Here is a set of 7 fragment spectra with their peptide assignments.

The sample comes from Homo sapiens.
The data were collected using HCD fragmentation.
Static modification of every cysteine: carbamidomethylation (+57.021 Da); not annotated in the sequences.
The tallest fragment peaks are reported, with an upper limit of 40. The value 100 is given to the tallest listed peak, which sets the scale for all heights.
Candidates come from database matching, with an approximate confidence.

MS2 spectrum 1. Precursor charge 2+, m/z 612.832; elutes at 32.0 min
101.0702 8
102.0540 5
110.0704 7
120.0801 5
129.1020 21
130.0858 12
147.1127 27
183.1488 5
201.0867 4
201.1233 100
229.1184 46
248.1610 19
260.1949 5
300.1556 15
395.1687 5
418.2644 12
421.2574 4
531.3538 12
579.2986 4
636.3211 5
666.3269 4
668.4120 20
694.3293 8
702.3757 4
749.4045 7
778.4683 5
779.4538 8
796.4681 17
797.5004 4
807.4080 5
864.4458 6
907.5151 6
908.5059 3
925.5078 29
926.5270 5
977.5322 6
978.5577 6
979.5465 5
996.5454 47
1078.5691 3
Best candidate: N[+0.9840]LAEQHLGLTK 0.99
PTMs: deamidation on N1
Bond coverage: 8 of 10
Assigned peaks:
101.0702 8 imm Q
102.0540 5 imm E
110.0704 7 imm H
120.0801 5 n/a
129.1020 21 y1-H2O
130.0858 12 y1-NH3
147.1127 27 y1
183.1488 5 n/a
201.0867 4 internal-AE
201.1233 100 a2
229.1184 46 b2
248.1610 19 y2
260.1949 5 n/a
300.1556 15 b3
395.1687 5 internal-EQH
418.2644 12 y4
421.2574 4 internal-HLGL
531.3538 12 y5
579.2986 4 n/a
636.3211 5 n/a
666.3269 4 n/a
668.4120 20 y6
694.3293 8 b6
702.3757 4 n/a
749.4045 7 n/a
778.4683 5 y7-H2O
779.4538 8 y7-NH3
796.4681 17 y7
797.5004 4 n/a
807.4080 5 b7
864.4458 6 n/a
907.5151 6 y8-H2O
908.5059 3 n/a
925.5078 29 y8
926.5270 5 n/a
977.5322 6 n/a
978.5577 6 n/a
979.5465 5 n/a
996.5454 47 y9
1078.5691 3 b10

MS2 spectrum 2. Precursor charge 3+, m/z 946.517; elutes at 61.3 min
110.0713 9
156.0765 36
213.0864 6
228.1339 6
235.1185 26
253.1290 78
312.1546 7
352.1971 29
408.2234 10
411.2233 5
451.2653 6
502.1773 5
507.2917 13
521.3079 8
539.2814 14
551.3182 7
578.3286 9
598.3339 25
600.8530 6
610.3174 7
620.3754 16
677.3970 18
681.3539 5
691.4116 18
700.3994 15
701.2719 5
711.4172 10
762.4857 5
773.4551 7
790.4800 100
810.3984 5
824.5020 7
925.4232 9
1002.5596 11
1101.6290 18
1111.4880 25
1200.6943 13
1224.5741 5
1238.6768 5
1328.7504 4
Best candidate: LPPNVVAVPDVVQAAEDADILIFVVPH 0.99
PTMs: none
Bond coverage: 16 of 26
Assigned peaks:
110.0713 9 imm H
156.0765 36 y1
213.0864 6 internal-PD
228.1339 6 internal-VQ
235.1185 26 y2-H2O
253.1290 78 y2
312.1546 7 internal-VPD
352.1971 29 y3
408.2234 10 internal-PPNV
411.2233 5 internal-VPDV
451.2653 6 y4
502.1773 5 n/a
507.2917 13 internal-PPNVV
521.3079 8 b5
539.2814 14 internal-PDVVQ
551.3182 7 n/a
578.3286 9 internal-PPNVVA
598.3339 25 y5
600.8530 6 n/a
610.3174 7 internal-PDVVQA
620.3754 16 b6
677.3970 18 n/a
681.3539 5 n/a
691.4116 18 b7
700.3994 15 n/a
701.2719 5 n/a
711.4172 10 y6
762.4857 5 a8
773.4551 7 b8-NH3
790.4800 100 b8
810.3984 5 n/a
824.5020 7 y7
925.4232 9 n/a
1002.5596 11 b10
1101.6290 18 b11
1111.4880 25 n/a
1200.6943 13 b12
1224.5741 5 n/a
1238.6768 5 y11
1328.7504 4 b13

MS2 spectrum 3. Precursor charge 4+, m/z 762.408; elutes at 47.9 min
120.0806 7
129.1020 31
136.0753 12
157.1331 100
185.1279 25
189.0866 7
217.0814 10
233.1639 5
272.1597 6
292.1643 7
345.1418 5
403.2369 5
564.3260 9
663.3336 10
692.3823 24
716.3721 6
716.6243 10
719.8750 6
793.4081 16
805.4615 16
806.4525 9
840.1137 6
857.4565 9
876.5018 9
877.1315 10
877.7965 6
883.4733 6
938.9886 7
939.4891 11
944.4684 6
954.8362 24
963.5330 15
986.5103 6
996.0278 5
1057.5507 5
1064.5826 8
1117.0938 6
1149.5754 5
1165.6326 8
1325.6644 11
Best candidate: AISEQTGKELLYKFICTTSAIQNRFK 0.99
PTMs: only the fixed ones
Bond coverage: 17 of 25
Assigned peaks:
120.0806 7 imm F
129.1020 31 y1-H2O
136.0753 12 imm Y
157.1331 100 a2
185.1279 25 b2
189.0866 7 internal-TS
217.0814 10 internal-SE
233.1639 5 n/a
272.1597 6 b3
292.1643 7 internal-YK
345.1418 5 internal-SEQ
403.2369 5 y6++
564.3260 9 y4
663.3336 10 y11++
692.3823 24 y5
716.3721 6 y24++++
716.6243 10 y24++++ 13C
719.8750 6 y12++
793.4081 16 y13++
805.4615 16 y6
806.4525 9 n/a
840.1137 6 y21+++
857.4565 9 y14++
876.5018 9 y7
877.1315 10 n/a
877.7965 6 n/a
883.4733 6 n/a
938.9886 7 y15++
939.4891 11 y15++ 13C
944.4684 6 b9
954.8362 24 y24+++
963.5330 15 y8
986.5103 6 n/a
996.0278 5 n/a
1057.5507 5 b10
1064.5826 8 y9
1117.0938 6 n/a
1149.5754 5 n/a
1165.6326 8 y10
1325.6644 11 y11

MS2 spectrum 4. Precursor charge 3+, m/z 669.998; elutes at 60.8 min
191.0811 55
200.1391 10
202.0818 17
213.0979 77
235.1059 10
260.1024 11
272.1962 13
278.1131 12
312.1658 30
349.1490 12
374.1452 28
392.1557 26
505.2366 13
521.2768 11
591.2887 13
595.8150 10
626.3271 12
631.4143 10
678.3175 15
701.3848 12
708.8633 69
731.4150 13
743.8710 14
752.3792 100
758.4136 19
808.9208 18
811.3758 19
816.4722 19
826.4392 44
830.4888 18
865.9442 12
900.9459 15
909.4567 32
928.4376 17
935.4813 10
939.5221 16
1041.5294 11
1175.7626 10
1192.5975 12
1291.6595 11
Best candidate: [+43.0058]-FSNISPENHISLTNVVGH 0.99
PTMs: carbamylation on the N-terminus
Bond coverage: 11 of 17
Assigned peaks:
191.0811 55 b1
200.1391 10 n/a
202.0818 17 internal-SN
213.0979 77 y2
235.1059 10 n/a
260.1024 11 b2-H2O
272.1962 13 n/a
278.1131 12 b2
312.1658 30 y3
349.1490 12 n/a
374.1452 28 b3-H2O
392.1557 26 b3
505.2366 13 b4
521.2768 11 n/a
591.2887 13 internal-PENHI
595.8150 10 y11++
626.3271 12 y6
631.4143 10 n/a
678.3175 15 internal-PENHIS
701.3848 12 n/a
708.8633 69 y13++
731.4150 13 n/a
743.8710 14 y14-NH3++
752.3792 100 y14++
758.4136 19 n/a
808.9208 18 y15++
811.3758 19 n/a
816.4722 19 n/a
826.4392 44 y8
830.4888 18 n/a
865.9442 12 y16++
900.9459 15 y17-NH3++
909.4567 32 y17++
928.4376 17 n/a
935.4813 10 n/a
939.5221 16 y9
1041.5294 11 n/a
1175.7626 10 n/a
1192.5975 12 n/a
1291.6595 11 n/a

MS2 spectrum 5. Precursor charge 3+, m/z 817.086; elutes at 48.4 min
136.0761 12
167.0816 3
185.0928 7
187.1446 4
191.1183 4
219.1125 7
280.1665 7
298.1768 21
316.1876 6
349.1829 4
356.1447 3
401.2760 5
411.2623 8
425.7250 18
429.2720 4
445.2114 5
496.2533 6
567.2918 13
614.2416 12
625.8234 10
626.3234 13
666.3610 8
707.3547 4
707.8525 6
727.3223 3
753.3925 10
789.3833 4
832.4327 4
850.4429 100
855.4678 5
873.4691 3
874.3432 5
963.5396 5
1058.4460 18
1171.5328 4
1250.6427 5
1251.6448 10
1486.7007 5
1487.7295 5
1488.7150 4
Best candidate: LTTIPSPYPASENDIPSVAFSSR 0.90
PTMs: none
Bond coverage: 10 of 22
Assigned peaks:
136.0761 12 imm Y
167.0816 3 internal-PS-H2O
185.0928 7 internal-PS
187.1446 4 a2
191.1183 4 internal-AF-CO
219.1125 7 internal-AF
280.1665 7 n/a
298.1768 21 b3-H2O
316.1876 6 b3
349.1829 4 y3
356.1447 3 n/a
401.2760 5 a4
411.2623 8 b4-H2O
425.7250 18 y8++
429.2720 4 b4
445.2114 5 internal-PSPY
496.2533 6 y4
567.2918 13 y5
614.2416 12 internal-PASEND
625.8234 10 n/a
626.3234 13 n/a
666.3610 8 y6
707.3547 4 n/a
707.8525 6 n/a
727.3223 3 n/a
753.3925 10 y7
789.3833 4 n/a
832.4327 4 y8-H2O
850.4429 100 y8
855.4678 5 b8-H2O
873.4691 3 b8
874.3432 5 n/a
963.5396 5 y9
1058.4460 18 n/a
1171.5328 4 n/a
1250.6427 5 n/a
1251.6448 10 n/a
1486.7007 5 b14
1487.7295 5 n/a
1488.7150 4 n/a

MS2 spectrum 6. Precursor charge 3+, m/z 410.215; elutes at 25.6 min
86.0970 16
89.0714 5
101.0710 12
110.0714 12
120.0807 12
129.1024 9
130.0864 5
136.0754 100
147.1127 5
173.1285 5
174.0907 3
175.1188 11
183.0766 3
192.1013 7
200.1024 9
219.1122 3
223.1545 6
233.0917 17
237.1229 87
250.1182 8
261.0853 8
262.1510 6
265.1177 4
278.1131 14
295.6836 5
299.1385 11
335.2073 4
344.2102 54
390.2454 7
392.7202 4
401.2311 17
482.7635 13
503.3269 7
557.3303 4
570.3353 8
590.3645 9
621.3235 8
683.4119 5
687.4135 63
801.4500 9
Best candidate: TYYNPSLKSR 0.99
PTMs: none
Bond coverage: 8 of 9
Assigned peaks:
86.0970 16 imm L/I
89.0714 5 n/a
101.0710 12 n/a
110.0714 12 n/a
120.0807 12 n/a
129.1024 9 n/a
130.0864 5 n/a
136.0754 100 imm Y
147.1127 5 n/a
173.1285 5 n/a
174.0907 3 n/a
175.1188 11 y1
183.0766 3 n/a
192.1013 7 n/a
200.1024 9 n/a
219.1122 3 n/a
223.1545 6 n/a
233.0917 17 n/a
237.1229 87 a2
250.1182 8 internal-YN-CO
261.0853 8 n/a
262.1510 6 y2
265.1177 4 b2
278.1131 14 internal-YN
295.6836 5 y5++
299.1385 11 n/a
335.2073 4 y6-H2O++
344.2102 54 y6++
390.2454 7 y3
392.7202 4 y7-NH3++
401.2311 17 y7++
482.7635 13 y8++
503.3269 7 y4
557.3303 4 n/a
570.3353 8 n/a
590.3645 9 y5
621.3235 8 n/a
683.4119 5 n/a
687.4135 63 y6
801.4500 9 y7

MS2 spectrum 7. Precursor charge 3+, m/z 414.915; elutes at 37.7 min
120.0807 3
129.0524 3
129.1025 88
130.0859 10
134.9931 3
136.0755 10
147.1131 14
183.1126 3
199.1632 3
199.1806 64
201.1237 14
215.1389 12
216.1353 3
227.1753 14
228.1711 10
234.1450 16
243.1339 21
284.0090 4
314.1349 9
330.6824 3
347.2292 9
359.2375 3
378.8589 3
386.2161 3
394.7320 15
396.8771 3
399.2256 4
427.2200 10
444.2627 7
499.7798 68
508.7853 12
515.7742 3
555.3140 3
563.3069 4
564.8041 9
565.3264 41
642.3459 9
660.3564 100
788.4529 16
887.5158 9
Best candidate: LLEVKPSELSK 0.99
PTMs: none
Bond coverage: 9 of 10
Assigned peaks:
120.0807 3 n/a
129.0524 3 n/a
129.1025 88 y1-H2O
130.0859 10 y1-NH3
134.9931 3 n/a
136.0755 10 n/a
147.1131 14 y1
183.1126 3 internal-LS-H2O
199.1632 3 n/a
199.1806 64 a2
201.1237 14 internal-LS
215.1389 12 internal-LE-CO
216.1353 3 y2-H2O
227.1753 14 b2
228.1711 10 internal-VK
234.1450 16 y2
243.1339 21 internal-LE
284.0090 4 n/a
314.1349 9 internal-PSE
330.6824 3 y6++
347.2292 9 y3
359.2375 3 n/a
378.8589 3 n/a
386.2161 3 y7-NH3++
394.7320 15 y7++
396.8771 3 n/a
399.2256 4 n/a
427.2200 10 internal-PSEL
444.2627 7 y8++
499.7798 68 y9-H2O++
508.7853 12 y9++
515.7742 3 n/a
555.3140 3 n/a
563.3069 4 y5
564.8041 9 n/a
565.3264 41 y10++
642.3459 9 y6-H2O
660.3564 100 y6
788.4529 16 y7
887.5158 9 y8